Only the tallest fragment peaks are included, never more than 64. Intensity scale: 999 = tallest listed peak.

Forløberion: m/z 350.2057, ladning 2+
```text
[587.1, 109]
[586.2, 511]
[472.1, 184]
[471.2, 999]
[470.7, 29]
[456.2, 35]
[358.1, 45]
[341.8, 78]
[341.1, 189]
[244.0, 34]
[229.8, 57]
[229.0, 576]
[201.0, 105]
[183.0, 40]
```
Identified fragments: y2+ (244.0), parent-H2O++ (341.1), b5+ (456.2), y6+ (586.2), y6+ iso1 (587.1)
Proposed sequence: IGGDLPK
ID confidence: 0.50
Also possible: LSASPPK, 0.05
Measured neutral mass: 698.397 Da

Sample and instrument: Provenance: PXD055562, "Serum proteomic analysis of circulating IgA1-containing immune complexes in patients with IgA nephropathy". The sample was prepared from Homo sapiens. Protease used: trypsin. The mass spectrometer was LTQ Orbitrap Velos. Fragment masses are of low resolution, good to about 0.5 m/z.